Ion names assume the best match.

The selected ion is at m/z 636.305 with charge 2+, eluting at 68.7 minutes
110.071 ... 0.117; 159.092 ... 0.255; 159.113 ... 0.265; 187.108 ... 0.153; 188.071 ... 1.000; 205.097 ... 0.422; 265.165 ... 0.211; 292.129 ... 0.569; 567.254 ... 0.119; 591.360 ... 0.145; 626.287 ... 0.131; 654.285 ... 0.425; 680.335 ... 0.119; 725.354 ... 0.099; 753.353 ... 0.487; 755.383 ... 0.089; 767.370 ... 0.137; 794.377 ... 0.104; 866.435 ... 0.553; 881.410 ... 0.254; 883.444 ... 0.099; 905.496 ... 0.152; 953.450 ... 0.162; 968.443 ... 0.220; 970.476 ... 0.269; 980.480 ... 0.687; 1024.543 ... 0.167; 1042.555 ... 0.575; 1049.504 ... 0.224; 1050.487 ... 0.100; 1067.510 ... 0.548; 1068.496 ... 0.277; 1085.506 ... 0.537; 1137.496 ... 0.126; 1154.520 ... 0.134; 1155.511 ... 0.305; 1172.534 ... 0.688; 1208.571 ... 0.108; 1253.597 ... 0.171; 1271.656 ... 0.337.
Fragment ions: {"110.071": "immonium H", "159.092": "immonium W", "159.113": "a2", "187.108": "b2", "205.097": "y1", "292.129": "y2", "626.287": "a7", "654.285": "b7", "725.354": "a8", "753.353": "b8", "755.383": "y6", "866.435": "b9", "883.444": "y8", "953.450": "y9-NH3", "970.476": "y9", "980.480": "b10", "1049.504": "b11-H2O", "1050.487": "b11-NH3", "1067.510": "b11", "1085.506": "y10", "1154.520": "y11-H2O", "1155.511": "y11-NH3", "1172.534": "y11"}
Possible sequences: {"VSDSGAHVLNSW": "near certain, 99%"}
PTMs: none | Molecular formula: C55H82N16O19 | Calculated monoisotopic mass: 1270.5942 Da | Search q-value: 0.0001 | From protein: Integrator complex subunit 13 (INTS13, Q9NVM9) | Protein positions: 80-91 | Species: Homo sapiens

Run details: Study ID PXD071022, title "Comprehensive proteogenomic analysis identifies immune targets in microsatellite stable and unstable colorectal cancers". The sample was obtained from Homo sapiens. Experimental condition: material: primary tumor tissue (colon); clinical group: colorectal adenocarcinoma; extract: HLA class I peptides (W6/32 immunoprecipitation). Prep note: protease digestion skipped. Acquisition was done on Orbitrap Ascend.